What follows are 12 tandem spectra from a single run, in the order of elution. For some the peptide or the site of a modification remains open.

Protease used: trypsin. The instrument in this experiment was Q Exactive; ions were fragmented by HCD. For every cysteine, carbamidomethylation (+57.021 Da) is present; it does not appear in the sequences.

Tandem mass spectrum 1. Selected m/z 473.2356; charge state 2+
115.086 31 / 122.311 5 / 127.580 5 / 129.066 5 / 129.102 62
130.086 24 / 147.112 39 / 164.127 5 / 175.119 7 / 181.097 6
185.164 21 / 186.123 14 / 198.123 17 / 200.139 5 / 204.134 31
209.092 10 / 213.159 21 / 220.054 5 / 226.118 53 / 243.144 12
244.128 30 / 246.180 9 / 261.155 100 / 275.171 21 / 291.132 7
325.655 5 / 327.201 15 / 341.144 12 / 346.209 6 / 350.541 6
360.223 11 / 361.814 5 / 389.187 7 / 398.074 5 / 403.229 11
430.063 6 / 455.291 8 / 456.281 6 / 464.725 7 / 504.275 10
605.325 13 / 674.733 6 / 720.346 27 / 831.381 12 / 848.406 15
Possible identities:
- PQDTTGAAGK - 0.99
Elemental formula: C38H64N12O16; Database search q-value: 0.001
Ions assigned: 147.112 = y1; 204.134 = y2; 275.171 = y3; 346.209 = y4; 403.229 = y5; 504.275 = y6; 605.325 = y7; 720.346 = y8; 848.406 = y9; 226.118 = b2; 341.144 = b3; 129.102 = y1-H2O; 130.086 = y1-NH3; 186.123 = y2-H2O; 244.128 = y6-NH3^2; 831.381 = y9-NH3; 209.092 = b2-NH3; 198.123 = a2; 464.725 = precursor-NH3^2; 129.066 = GA internal

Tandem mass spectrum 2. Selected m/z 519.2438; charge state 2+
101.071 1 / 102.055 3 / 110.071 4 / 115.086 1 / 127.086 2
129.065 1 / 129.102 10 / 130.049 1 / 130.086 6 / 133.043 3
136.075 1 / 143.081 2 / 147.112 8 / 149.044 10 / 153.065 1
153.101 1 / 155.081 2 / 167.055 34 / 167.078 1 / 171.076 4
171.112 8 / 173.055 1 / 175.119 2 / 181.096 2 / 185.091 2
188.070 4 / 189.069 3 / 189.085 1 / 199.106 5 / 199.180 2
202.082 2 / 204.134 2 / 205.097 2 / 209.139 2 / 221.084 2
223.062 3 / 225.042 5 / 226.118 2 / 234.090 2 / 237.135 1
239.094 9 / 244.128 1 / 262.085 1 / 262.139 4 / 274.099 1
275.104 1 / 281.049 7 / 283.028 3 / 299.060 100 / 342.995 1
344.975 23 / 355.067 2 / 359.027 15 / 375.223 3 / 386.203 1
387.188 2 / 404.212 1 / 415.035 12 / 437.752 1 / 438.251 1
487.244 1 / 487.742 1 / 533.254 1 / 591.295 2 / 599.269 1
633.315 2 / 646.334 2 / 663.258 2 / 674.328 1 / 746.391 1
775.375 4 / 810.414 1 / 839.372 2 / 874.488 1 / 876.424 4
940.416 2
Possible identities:
- PTTM[+15.9949]TDIDK - 0.90
Elemental formula: C42H72N10O18S; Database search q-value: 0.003
Ions assigned: 147.112 = y1; 262.139 = y2; 375.223 = y3; 591.295 = y5; 839.372 = y7; 940.416 = y8; 199.106 = b2; 663.258 = b6; 129.102 = y1-H2O; 130.086 = y1-NH3; 244.128 = y2-H2O; 674.328 = y6-CH4SO; 775.375 = y7-CH4SO; 876.424 = y8-CH4SO; 181.096 = b2-H2O; 171.112 = a2; 487.244 = precursor-CH4SO^2; 487.742 = precursor-CH4SO^2 iso1

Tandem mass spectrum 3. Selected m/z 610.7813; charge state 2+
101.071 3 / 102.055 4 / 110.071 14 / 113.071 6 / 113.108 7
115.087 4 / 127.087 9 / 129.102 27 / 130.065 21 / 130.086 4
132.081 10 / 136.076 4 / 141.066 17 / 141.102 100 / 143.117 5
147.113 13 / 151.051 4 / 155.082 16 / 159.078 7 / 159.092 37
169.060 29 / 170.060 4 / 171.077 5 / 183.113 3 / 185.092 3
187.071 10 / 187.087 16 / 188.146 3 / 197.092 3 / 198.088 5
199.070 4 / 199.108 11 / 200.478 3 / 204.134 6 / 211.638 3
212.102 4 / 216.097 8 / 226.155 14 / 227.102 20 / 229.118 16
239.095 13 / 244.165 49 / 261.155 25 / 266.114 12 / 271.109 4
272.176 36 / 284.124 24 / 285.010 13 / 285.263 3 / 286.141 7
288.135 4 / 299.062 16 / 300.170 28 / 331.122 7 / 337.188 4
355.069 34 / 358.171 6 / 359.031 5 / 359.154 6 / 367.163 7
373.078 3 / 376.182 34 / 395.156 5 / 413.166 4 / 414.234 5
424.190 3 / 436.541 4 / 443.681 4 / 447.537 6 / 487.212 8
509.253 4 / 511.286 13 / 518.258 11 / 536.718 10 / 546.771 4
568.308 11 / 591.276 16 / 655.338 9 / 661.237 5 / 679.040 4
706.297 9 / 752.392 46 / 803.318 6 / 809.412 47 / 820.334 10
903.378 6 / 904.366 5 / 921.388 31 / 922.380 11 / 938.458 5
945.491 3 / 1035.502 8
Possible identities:
- IWTNDSQN[+0.9840]GGK - 0.99
Elemental formula: C51H77N15O20; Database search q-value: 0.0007
Ions assigned: 147.113 = y1; 204.134 = y2; 261.155 = y3; 376.182 = y4; 591.276 = y6; 706.297 = y7; 820.334 = y8; 921.388 = y9; 300.170 = b2; 129.102 = y1-H2O; 130.086 = y1-NH3; 358.171 = y4-H2O; 359.154 = y4-NH3; 487.212 = y5-NH3; 803.318 = y8-NH3; 903.378 = y9-H2O; 904.366 = y9-NH3; 272.176 = a2; 331.122 = TND internal; 101.071 = imm Q; 159.092 = imm W

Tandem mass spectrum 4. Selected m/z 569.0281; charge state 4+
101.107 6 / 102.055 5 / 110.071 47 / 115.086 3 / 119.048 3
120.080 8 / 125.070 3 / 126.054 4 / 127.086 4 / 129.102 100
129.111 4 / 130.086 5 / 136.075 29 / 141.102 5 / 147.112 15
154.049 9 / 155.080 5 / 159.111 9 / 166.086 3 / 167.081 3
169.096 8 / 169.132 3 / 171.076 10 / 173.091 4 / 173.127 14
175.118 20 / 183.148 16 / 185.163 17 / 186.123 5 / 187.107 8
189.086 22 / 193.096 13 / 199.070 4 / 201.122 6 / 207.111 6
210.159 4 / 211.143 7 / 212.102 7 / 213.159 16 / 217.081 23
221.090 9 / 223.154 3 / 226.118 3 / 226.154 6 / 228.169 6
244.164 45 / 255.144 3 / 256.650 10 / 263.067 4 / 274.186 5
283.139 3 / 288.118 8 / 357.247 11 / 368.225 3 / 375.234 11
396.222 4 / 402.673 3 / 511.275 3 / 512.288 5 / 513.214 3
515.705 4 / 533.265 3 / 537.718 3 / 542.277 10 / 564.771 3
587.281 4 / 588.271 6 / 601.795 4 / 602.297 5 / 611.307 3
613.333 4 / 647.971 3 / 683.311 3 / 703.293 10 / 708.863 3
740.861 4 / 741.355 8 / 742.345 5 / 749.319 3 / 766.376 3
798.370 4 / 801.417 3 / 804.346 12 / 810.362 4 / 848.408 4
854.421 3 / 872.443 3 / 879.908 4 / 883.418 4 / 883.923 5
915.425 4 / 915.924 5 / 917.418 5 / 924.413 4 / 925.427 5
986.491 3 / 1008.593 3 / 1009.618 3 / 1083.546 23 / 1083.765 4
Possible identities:
- KVSEAYDM[+15.9949]IHPNASTTHTVR - 0.60
- KVSEAYDMIH[+15.9949]PNASTTHTVR - 0.15
Ions assigned for the leading candidate: 175.118 = y1; 274.186 = y2; 375.234 = y3; 512.288 = y4; 256.650 = y4^2; 613.333 = y5; 801.417 = y7; 872.443 = y8; 986.491 = y9; 1083.546 = y10; 542.277 = y10^2; 740.861 = y13^2; 798.370 = y14^2; 879.908 = y15^2; 915.425 = y16^2; 228.169 = b2; 533.265 = y10-H2O^2; 601.795 = y11-H2O^2; 602.297 = y11-NH3^2; 708.863 = y13-CH4SO^2; 766.376 = y14-CH4SO^2; 210.159 = b2-H2O; 211.143 = b2-NH3; 101.107 = a1; 564.771 = precursor-NH3^4; 283.139 = PNA internal; 288.118 = SEA internal; 102.055 = imm E; 110.071 = imm H; 129.111 = imm R; 136.075 = imm Y; 915.924 = y16^2 iso1

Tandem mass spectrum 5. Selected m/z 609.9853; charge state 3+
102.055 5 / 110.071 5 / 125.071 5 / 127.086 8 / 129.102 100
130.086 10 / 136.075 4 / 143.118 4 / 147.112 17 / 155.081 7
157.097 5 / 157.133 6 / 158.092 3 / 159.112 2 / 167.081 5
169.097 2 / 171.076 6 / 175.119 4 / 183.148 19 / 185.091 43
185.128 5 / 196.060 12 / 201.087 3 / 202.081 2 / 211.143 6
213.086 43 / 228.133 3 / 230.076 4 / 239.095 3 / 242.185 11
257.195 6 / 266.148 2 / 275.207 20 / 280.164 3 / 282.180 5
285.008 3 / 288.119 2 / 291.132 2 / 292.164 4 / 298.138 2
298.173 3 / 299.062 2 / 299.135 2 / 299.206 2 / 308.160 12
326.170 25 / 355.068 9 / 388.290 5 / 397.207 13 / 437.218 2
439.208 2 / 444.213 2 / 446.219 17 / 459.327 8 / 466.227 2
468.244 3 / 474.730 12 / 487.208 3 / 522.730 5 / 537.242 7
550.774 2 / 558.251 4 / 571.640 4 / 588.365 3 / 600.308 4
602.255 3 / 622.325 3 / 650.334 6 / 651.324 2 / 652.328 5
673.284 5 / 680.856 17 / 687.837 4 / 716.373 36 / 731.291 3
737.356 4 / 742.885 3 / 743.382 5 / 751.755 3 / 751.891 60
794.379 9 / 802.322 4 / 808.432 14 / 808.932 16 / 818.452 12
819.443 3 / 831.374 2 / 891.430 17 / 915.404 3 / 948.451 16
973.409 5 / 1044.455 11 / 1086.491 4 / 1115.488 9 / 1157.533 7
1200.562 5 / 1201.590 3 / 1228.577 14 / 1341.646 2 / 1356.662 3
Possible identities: unknown

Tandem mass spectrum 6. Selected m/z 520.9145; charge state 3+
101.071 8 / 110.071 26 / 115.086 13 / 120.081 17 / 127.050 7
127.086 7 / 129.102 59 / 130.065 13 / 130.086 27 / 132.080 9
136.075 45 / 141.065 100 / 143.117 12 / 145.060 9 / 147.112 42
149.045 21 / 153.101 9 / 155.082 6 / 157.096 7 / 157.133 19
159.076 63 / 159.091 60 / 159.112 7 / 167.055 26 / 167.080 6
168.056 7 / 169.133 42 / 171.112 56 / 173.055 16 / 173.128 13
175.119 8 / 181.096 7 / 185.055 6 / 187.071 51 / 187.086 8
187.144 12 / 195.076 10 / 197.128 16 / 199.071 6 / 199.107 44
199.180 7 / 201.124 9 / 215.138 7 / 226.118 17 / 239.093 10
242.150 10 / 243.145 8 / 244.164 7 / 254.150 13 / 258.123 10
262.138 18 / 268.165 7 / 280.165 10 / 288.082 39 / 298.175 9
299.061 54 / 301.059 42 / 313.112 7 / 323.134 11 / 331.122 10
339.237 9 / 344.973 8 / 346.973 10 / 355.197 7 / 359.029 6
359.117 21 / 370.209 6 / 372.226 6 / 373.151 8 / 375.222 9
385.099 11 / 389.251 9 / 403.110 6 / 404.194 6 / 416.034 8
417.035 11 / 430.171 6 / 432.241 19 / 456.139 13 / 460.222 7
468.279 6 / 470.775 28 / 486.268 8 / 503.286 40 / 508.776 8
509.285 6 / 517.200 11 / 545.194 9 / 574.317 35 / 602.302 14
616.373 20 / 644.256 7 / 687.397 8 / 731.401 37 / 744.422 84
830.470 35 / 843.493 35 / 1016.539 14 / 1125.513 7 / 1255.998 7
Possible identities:
- ADN[+0.9840]GDAWVDINNKK - 0.90
Elemental formula: C66H101N19O25
Ions assigned: 147.112 = y1; 389.251 = y3; 503.286 = y4; 616.373 = y5; 731.401 = y6; 830.470 = y7; 1016.539 = y8; 508.776 = y8^2; 187.071 = b2; 359.117 = b4; 129.102 = y1-H2O; 130.086 = y1-NH3; 372.226 = y3-NH3; 486.268 = y4-NH3; 456.139 = b5-H2O; 159.076 = a2; 331.122 = a4; 288.082 = DN[+0.9840]G internal; 373.151 = DAW internal; 403.110 = DN[+0.9840]GD internal; 430.171 = GDAW internal; 159.091 = imm W

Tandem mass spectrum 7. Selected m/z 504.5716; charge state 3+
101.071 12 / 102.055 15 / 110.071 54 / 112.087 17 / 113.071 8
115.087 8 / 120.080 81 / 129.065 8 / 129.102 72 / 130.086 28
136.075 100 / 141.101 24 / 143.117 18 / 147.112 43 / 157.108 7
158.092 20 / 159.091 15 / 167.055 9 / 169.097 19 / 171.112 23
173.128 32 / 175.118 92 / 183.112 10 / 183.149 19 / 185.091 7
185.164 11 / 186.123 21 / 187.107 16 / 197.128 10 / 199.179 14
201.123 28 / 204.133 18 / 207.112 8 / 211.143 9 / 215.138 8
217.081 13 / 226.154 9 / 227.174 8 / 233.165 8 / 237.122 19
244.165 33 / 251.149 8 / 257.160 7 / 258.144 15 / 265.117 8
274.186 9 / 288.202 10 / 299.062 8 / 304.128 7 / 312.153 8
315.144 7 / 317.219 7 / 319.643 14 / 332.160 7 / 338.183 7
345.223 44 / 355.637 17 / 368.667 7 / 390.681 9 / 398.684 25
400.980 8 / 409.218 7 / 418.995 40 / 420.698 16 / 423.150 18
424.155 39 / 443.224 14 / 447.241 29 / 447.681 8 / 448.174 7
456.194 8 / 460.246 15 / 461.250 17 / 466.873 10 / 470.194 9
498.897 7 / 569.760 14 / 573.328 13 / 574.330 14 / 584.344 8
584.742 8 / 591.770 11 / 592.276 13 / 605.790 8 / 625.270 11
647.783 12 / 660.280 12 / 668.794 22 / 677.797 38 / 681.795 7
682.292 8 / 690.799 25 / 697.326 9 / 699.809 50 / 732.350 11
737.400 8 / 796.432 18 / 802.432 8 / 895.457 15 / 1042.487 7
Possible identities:
- ISELNDTQLDAVR plus a calcium ion in place of two protons (+37.947 Da), site not determined - 0.90
Ions assigned: 175.118 = y1; 274.186 = y2; 345.223 = y3; 460.246 = y4; 573.328 = y5; 802.432 = y7; 591.770 = y10^2; 699.809 = y12^2; 466.873 = y12^3; 201.123 = b2; 157.108 = y1-H2O; 158.092 = y1-NH3; 257.160 = y2-NH3; 443.224 = y4-NH3; 647.783 = y11-NH3^2; 690.799 = y12-H2O^2; 183.112 = b2-H2O; 312.153 = b3-H2O; 173.128 = a2; 498.897 = precursor-NH3^3; 101.071 = imm Q; 102.055 = imm E; 112.087 = imm R-NH3; 592.276 = y10^2 iso1

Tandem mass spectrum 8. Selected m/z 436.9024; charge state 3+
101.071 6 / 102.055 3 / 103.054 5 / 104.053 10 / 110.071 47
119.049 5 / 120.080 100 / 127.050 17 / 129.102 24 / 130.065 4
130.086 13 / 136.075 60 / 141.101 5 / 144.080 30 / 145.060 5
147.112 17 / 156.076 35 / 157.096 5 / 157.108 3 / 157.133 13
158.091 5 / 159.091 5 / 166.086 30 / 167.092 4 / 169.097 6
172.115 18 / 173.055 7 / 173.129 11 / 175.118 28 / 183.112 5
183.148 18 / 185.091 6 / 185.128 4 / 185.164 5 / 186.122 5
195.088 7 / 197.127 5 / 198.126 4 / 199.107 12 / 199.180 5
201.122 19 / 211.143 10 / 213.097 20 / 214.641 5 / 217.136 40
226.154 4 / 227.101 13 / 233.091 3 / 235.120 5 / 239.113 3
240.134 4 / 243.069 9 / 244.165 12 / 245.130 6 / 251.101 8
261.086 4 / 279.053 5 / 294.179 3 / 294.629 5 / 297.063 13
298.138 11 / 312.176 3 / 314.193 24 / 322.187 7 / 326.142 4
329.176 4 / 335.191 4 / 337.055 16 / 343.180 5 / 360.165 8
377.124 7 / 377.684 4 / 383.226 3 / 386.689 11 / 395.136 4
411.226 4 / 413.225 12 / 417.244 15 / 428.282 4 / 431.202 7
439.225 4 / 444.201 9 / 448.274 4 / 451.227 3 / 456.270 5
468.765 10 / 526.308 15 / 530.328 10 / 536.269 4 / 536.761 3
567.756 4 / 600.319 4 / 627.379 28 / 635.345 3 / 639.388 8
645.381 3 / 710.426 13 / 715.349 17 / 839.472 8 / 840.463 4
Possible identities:
- GDLSPEAIITHR - 0.90
Elemental formula: C56H93N17O19; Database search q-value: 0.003
Ions assigned: 175.118 = y1; 312.176 = y2; 413.225 = y3; 526.308 = y4; 639.388 = y5; 710.426 = y6; 839.472 = y7; 468.765 = y8^2; 173.055 = b2; 157.108 = y1-H2O; 158.091 = y1-NH3; 145.060 = a2; 102.055 = imm E; 110.071 = imm H

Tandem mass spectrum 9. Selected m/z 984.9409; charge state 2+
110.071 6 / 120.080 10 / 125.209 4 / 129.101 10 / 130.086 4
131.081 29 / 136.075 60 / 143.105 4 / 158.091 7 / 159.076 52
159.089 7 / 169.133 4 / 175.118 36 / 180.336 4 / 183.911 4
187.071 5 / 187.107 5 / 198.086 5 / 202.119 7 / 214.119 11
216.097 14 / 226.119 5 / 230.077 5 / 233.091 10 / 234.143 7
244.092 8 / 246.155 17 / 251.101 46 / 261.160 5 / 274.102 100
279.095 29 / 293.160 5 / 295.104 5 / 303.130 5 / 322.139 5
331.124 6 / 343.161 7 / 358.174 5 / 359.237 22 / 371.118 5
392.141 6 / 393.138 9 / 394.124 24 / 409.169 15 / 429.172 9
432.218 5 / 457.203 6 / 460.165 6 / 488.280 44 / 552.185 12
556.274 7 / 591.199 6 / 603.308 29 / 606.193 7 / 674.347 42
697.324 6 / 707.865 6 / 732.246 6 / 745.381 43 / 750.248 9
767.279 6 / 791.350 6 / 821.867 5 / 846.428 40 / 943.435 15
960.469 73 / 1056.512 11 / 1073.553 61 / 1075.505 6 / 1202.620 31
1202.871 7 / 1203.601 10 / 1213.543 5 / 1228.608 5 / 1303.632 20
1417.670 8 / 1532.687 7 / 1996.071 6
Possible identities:
- SADYDNTELNTAADELAR - 0.99
Elemental formula: C80H125N23O35; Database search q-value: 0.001
Ions assigned: 175.118 = y1; 246.155 = y2; 359.237 = y3; 488.280 = y4; 603.308 = y5; 674.347 = y6; 745.381 = y7; 846.428 = y8; 960.469 = y9; 1073.553 = y10; 1303.632 = y12; 159.076 = b2; 274.102 = b3; 552.185 = b5; 767.279 = b7; 158.091 = y1-NH3; 943.435 = y9-NH3; 750.248 = b7-NH3; 131.081 = a2; 187.071 = AD internal; 198.086 = NT-H2O internal; 216.097 = NT internal; 230.077 = DN internal; 251.101 = DY-CO internal; 279.095 = DY internal; 331.124 = DNT internal; 393.138 = YDN internal; 394.124 = DYD internal; 460.165 = DNTE internal; 136.075 = imm Y

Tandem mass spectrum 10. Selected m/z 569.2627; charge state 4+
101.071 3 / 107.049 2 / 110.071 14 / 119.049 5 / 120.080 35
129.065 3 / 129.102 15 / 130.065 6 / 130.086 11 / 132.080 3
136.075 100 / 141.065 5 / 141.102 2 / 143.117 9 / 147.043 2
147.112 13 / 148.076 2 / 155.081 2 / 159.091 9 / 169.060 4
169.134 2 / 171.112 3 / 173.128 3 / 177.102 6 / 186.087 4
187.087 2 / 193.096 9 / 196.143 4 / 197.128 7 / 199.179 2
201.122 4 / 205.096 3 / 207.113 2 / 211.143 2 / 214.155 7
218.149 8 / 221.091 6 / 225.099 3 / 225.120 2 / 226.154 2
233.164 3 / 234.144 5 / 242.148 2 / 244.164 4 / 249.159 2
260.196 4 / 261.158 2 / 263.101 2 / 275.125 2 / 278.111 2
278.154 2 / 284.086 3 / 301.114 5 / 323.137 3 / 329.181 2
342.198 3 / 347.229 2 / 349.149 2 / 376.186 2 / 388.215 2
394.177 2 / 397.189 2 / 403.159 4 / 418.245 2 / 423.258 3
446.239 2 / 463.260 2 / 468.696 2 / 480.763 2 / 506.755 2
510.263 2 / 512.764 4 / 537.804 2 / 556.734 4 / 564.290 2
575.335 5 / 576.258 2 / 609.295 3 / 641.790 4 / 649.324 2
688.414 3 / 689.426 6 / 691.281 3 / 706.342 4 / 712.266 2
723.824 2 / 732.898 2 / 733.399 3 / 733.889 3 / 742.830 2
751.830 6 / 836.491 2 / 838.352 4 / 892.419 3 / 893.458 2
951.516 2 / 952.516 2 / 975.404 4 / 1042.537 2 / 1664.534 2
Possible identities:
- YGFLGAYGYGLHHFN[+0.9840]NDEAK - 0.95
- YGFLGAYGYGLHHFNN[+0.9840]DEAK - 0.05
Elemental formula: C106H140N26O31; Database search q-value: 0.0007
Ions assigned for the leading candidate: 147.112 = y1; 218.149 = y2; 576.258 = y5; 691.281 = y6; 838.352 = y7; 975.404 = y8; 556.734 = y9^2; 641.790 = y11^2; 751.830 = y13^2; 221.091 = b2; 609.295 = b6; 129.102 = y1-H2O; 130.086 = y1-NH3; 201.122 = y2-NH3; 329.181 = y3-H2O; 742.830 = y13-H2O^2; 193.096 = a2; 101.071 = GA-CO internal; 129.065 = GA internal; 143.117 = LG-CO internal; 171.112 = LG internal; 177.102 = GF-CO internal; 205.096 = GF internal; 233.164 = FL-CO internal; 242.148 = LGA internal; 261.158 = FL internal; 263.101 = FN[+0.9840] internal; 275.125 = HH internal; 278.111 = GYG internal; 349.149 = GAYG internal; 110.071 = imm H; 120.080 = imm F; 136.075 = imm Y

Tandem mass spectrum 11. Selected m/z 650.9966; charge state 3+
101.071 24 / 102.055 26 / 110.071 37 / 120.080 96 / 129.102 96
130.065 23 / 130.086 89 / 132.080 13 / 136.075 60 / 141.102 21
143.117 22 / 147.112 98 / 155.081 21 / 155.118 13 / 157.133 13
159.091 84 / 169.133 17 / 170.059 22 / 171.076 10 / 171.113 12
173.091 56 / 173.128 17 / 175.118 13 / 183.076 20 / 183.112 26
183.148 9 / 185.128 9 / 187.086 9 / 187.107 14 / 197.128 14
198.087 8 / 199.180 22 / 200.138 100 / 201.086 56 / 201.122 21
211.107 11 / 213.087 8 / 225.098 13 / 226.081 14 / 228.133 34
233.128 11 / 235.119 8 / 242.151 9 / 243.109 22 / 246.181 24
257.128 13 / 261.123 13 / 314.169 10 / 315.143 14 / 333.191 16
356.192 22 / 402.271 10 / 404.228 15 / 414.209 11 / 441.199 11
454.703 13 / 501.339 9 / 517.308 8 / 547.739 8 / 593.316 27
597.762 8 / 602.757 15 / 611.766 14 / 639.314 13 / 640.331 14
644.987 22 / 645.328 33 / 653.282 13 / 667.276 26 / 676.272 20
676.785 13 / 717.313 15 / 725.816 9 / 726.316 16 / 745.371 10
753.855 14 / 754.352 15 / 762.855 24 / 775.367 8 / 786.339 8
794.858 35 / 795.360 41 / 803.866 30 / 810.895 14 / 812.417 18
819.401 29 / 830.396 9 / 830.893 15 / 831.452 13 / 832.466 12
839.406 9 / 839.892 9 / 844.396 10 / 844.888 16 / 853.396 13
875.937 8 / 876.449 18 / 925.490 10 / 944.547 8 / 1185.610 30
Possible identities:
- EALLSNLEEGQEVVGVVK + a potassium ion in place of a proton (+37.956 Da) (site open) - 0.40
Ions assigned: 147.112 = y1; 246.181 = y2; 173.128 = y3^2; 402.271 = y4; 501.339 = y5; 762.855 = y14^2; 819.401 = y15^2; 875.937 = y16^2; 201.086 = b2; 314.169 = b3; 129.102 = y1-H2O; 130.086 = y1-NH3; 753.855 = y14-H2O^2; 754.352 = y14-NH3^2; 810.895 = y15-NH3^2; 183.076 = b2-H2O; 102.055 = a1; 173.091 = a2; 644.987 = precursor-H2O^3; 645.328 = precursor-NH3^3; 101.071 = imm Q

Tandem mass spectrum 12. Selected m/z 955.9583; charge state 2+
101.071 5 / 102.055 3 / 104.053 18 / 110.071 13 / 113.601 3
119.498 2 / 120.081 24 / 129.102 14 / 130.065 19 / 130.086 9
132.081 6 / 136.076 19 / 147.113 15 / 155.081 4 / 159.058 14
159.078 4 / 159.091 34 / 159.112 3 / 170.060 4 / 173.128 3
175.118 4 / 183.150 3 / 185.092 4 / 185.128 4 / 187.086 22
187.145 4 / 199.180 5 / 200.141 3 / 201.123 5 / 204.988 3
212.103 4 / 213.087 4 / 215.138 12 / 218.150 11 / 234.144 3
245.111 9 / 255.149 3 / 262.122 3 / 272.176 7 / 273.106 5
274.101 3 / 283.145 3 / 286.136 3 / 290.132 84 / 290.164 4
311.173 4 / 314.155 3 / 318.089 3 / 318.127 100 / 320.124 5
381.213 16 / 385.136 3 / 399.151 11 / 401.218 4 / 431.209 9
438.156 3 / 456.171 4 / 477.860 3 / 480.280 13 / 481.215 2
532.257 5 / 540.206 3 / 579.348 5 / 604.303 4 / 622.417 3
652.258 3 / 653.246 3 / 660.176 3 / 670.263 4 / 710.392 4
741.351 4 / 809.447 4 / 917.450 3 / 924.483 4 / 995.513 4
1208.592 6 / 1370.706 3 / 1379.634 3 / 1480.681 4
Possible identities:
- MWITN[+0.9840]GPDADVMVVYAK - 0.90
Elemental formula: C86H131N19O26S2
Ions assigned: 147.113 = y1; 218.150 = y2; 381.213 = y3; 480.280 = y4; 579.348 = y5; 710.392 = y6; 809.447 = y7; 924.483 = y8; 995.513 = y9; 604.303 = y11^2; 1379.634 = y13; 1480.681 = y14; 318.127 = b2; 431.209 = b3; 532.257 = b4; 129.102 = y1-H2O; 130.086 = y1-NH3; 200.141 = y2-H2O; 201.123 = y2-NH3; 290.132 = a2; 155.081 = GP internal; 185.092 = PD-CO internal; 187.145 = IT-CO internal; 213.087 = PD internal; 215.138 = IT internal; 274.101 = TN[+0.9840]G internal; 385.136 = N[+0.9840]GPD internal; 399.151 = PDAD internal; 401.218 = WIT internal; 104.053 = imm M; 136.076 = imm Y; 159.091 = imm W